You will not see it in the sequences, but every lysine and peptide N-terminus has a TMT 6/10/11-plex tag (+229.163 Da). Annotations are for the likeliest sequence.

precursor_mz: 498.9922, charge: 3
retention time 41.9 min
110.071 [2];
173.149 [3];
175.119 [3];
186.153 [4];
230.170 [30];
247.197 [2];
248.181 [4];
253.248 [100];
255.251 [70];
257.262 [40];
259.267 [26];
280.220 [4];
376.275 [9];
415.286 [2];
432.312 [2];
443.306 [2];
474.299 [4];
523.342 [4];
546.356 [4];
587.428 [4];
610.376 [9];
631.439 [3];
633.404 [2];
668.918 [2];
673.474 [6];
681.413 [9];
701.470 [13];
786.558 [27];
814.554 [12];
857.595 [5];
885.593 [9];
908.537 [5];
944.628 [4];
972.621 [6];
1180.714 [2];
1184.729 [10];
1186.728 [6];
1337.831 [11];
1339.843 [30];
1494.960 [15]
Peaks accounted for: 376.275 is y1+ | 523.342 is y2+ | 610.376 is y3+ | 681.413 is y4+ | 908.537 is y6+ | 587.428 is b1+ | 701.470 is b2+ | 814.554 is b3+ | 885.593 is b4+ | 972.621 is b5+ | 673.474 is a2+ | 786.558 is a3+ | 857.595 is a4+ | 944.628 is a5+ | 1494.960 is prec+ | 230.170 is cleaved tag
Suggested sequence: KNLASFK 99%
Mods: only the fixed ones; Matched intensity: 33%; Bonds covered: 6 of 6; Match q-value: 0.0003; Taxon: Pisum sativum; Neutral mass: 1493.955 Da

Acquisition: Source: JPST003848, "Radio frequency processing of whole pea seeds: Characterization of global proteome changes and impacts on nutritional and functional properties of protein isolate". The sample is from Lathyrus oleraceus subsp. oleraceus. enzyme=trypsin. Data were collected on Q Exactive.